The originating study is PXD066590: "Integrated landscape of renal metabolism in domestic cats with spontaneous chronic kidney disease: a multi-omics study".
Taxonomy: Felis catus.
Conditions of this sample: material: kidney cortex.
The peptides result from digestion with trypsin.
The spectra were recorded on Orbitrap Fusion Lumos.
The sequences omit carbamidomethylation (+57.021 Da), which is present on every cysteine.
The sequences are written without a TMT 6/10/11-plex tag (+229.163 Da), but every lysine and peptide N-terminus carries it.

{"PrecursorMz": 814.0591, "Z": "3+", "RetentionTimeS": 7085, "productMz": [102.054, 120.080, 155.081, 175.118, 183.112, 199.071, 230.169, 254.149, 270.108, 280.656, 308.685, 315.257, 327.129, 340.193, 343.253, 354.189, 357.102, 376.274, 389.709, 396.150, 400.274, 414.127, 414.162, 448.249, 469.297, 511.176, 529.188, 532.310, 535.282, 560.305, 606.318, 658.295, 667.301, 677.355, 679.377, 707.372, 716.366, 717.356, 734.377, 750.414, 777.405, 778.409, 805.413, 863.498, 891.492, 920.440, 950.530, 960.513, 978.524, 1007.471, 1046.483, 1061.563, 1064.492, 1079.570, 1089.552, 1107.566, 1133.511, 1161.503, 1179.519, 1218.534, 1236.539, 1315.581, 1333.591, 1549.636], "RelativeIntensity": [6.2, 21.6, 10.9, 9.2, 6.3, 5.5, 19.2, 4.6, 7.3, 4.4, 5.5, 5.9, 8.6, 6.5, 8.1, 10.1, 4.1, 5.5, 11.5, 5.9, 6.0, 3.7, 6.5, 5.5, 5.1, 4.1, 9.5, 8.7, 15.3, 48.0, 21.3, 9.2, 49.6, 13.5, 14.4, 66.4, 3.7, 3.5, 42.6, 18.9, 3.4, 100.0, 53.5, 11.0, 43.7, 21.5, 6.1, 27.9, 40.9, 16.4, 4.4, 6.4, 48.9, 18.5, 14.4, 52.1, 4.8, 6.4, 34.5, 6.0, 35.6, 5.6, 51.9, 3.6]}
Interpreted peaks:
y1	175.118
y4	448.249
y5	535.282
y6	606.318
y7	677.355
y8	734.377
y9	805.413
y10	920.440
y11	1007.471
y12	1064.492
y13	1179.519
y14	1236.539
y15	1333.591
y15++	667.301
b1	343.253
b2	400.274
b3	560.305
b4	707.372
b5	778.409
b6	891.492
b7	978.524
b8	1107.566
y8-H2O	716.366
y8-NH3	717.356
y12-H2O	1046.483
y13-H2O	1161.503
y14-H2O	1218.534
y15-H2O	1315.581
y15-H2O++	658.295
b7-H2O	960.513
b8-H2O	1089.552
a1	315.257
a3	532.310
a4	679.377
a5	750.414
a6	863.498
a7	950.530
a8	1079.570
internal PG	155.081
internal PGN[Deamidated]	270.108
internal PGN[Deamidated]G	327.129
internal PGN[Deamidated]GS	414.162
internal PGN[Deamidated]GSD	529.188
imm E	102.054
imm F	120.080
cleaved tag	230.169
Possible sequences:
* IGCFALSEPGN[Deamidated]GSDAGAASTTAR | 0.40
* anything else | 0.60
Measured neutral mass: 2439.155 Da